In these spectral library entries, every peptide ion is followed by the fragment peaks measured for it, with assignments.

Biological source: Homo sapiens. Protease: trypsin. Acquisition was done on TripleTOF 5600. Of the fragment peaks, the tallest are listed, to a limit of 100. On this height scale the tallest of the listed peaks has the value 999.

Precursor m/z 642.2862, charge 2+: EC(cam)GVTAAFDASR
{1259.535, 52}
{1148.470, 65}
{1146.447, 103}
{1037.531, 52}
{995.476, 129}
{994.539, 65}
{994.523, 79}
{994.493, 250} <y10>
{994.450, 52}
{937.503, 68}
{937.441, 65}
{889.364, 94}
{888.386, 65}
{863.403, 91}
{839.390, 145}
{838.443, 119}
{838.406, 999} <y8>
{838.360, 52}
{762.383, 65}
{737.407, 65}
{737.360, 432} <y7>
{737.338, 105}
{676.323, 52}
{666.341, 145}
{666.319, 474} <y6>
{664.370, 81}
{648.303, 55} <y6-H2O>
{644.305, 136}
{616.282, 81}
{614.325, 103}
{595.293, 181} <y5>
{590.284, 78}
{582.236, 65}
{529.285, 52}
{529.221, 55}
{529.191, 77}
{511.193, 172}
{500.253, 85}
{448.208, 92} <y4>
{400.173, 129}
{347.096, 90} <b3>
{334.142, 90} <int(AFD)>
{333.190, 275} <y3>
{330.156, 52}
{329.089, 223} <b3-H2O>
{317.128, 52} <int(C(cam)GV)>
{290.083, 130} <b2>
{272.068, 77} <b2-H2O>
{256.104, 65}
{244.081, 123}
{238.084, 103}
{231.098, 77}
{210.083, 77}
{181.062, 65}
{175.121, 84} <y1>
{147.080, 65}
{130.074, 52}
{129.107, 52}
{129.069, 92}
{102.053, 65} <a1>
{86.098, 92}
Conf.: 99%

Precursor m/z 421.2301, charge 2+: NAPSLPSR
{737.406, 92}
{737.381, 88}
{733.314, 18}
{728.324, 18}
{727.418, 30} <y7>
{656.379, 999} <y6>
{656.365, 408}
{656.358, 361}
{656.351, 237}
{638.373, 50}
{638.356, 26} <y6-H2O>
{638.338, 36}
{622.303, 26}
{580.322, 36} <b6>
{569.308, 61}
{559.320, 739} <y5>
{529.320, 24}
{523.239, 24}
{511.266, 26}
{502.319, 34}
{502.287, 49}
{482.273, 32}
{472.296, 43}
{472.290, 43} <y4>
{472.284, 86}
{412.230, 30} <precursor-H2O++>
{410.208, 56}
{403.247, 49}
{403.239, 30}
{403.233, 30}
{403.221, 112}
{386.200, 61}
{372.257, 87}
{369.195, 48}
{368.688, 42}
{363.747, 32}
{359.206, 352} <y3>
{359.191, 61}
{353.148, 30} <b4-NH3>
{342.172, 105} <y3-NH3>
{341.174, 42}
{328.720, 49}
{328.692, 747} <y6++>
{298.172, 40}
{283.139, 30} <b3>
{280.168, 73} <y5++>
{270.113, 42}
{268.131, 26}
{266.109, 50} <b3-NH3>
{203.109, 26}
{186.088, 111} <b2>
{185.091, 111}
{175.120, 80} <y1>
{158.093, 247} <a2>
{157.134, 44}
{157.098, 30}
{141.065, 86}
{129.102, 49}
{113.071, 37}
{86.097, 55} <Imm-L/I>
Conf.: 99%

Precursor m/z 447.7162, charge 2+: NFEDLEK
{790.385, 190}
{790.338, 245}
{780.382, 303} <y6>
{721.362, 207}
{667.344, 175}
{634.333, 170}
{633.377, 134}
{633.352, 368}
{633.318, 999} <y5>
{633.297, 462}
{616.321, 132}
{615.298, 316} <y5-H2O>
{605.313, 267}
{589.313, 263}
{588.304, 115}
{570.263, 137}
{567.254, 119}
{538.285, 190}
{537.283, 139}
{506.246, 207}
{504.271, 978} <y4>
{502.288, 189}
{490.273, 132}
{487.207, 194} <int(EDLE)>
{486.255, 151} <y4-H2O>
{472.132, 170}
{466.237, 175}
{439.206, 303} <precursor-NH3++>
{430.686, 880}
{430.197, 132}
{401.172, 118}
{391.162, 120} <b3>
{390.695, 170} <y6++>
{389.237, 324} <y3>
{361.186, 177}
{357.113, 231}
{333.181, 132}
{315.099, 151}
{276.164, 287}
{269.088, 132}
{262.120, 230} <b2>
{258.158, 172}
{258.145, 303} <y2-H2O>
{251.153, 230}
{249.095, 115}
{245.096, 211} <b2-NH3>
{245.082, 192}
{241.097, 189}
{235.112, 264}
{234.127, 560} <a2>
{217.087, 209}
{201.127, 195}
{187.064, 118}
{175.117, 137}
{147.115, 347} <y1>
{136.074, 170}
{130.081, 207}
{129.101, 245} <y1-H2O>
{120.085, 228} <Imm-F>
{120.076, 249}
{110.070, 132}
{86.096, 288} <Imm-L/I>
{84.081, 132} <Imm-K-NH3>
Conf.: 95%

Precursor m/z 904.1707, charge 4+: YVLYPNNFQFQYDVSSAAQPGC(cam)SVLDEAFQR
{1379.698, 125}
{1379.606, 210}
{1378.677, 611}
{1378.630, 999} <y12>
{1378.566, 77}
{1360.642, 82} <y12-H2O>
{1286.628, 108} <b10>
{1282.600, 90}
{1281.614, 160}
{1281.565, 88} <y11>
{1224.601, 95}
{1224.560, 105} <y10>
{1155.521, 78} <y21-H2O++>
{1154.498, 156}
{1154.471, 86}
{1139.543, 217} <b9>
{1122.547, 73} <b9-NH3>
{1122.493, 88}
{1064.542, 353} <y9>
{1039.457, 98}
{1011.464, 90}
{977.507, 168} <y8>
{893.424, 75}
{879.465, 92}
{878.449, 547} <y7>
{878.420, 496}
{878.390, 99}
{863.401, 93} <y30++++>
{765.370, 318}
{765.343, 465} <y6>
{765.310, 110}
{748.367, 75}
{748.342, 117} <int(PNNFQF)>
{720.343, 76}
{689.829, 377} <y12++>
{650.344, 363}
{650.323, 521} <y5>
{632.307, 75} <y5-H2O>
{601.278, 182}
{539.286, 120} <b4>
{521.282, 262} <y4>
{511.305, 86}
{490.237, 77}
{473.212, 181} <int(PNNF)>
{450.242, 114} <y3>
{445.209, 117}
{407.148, 89}
{402.147, 111}
{384.135, 112}
{376.222, 473} <b3>
{326.153, 84}
{326.139, 142}
{317.148, 120} <y5-NH3++>
{315.108, 158}
{293.124, 78}
{286.152, 95} <y2-NH3>
{279.099, 78} <int(YD)>
{276.133, 205} <int(FQ)>
{263.139, 597} <b2>
{235.144, 309} <a2>
{228.095, 101}
{175.117, 84} <y1>
{136.074, 209} <Imm-Y>
{120.079, 163} <Imm-F>
{101.071, 77} <Imm-Q>
Conf.: 99%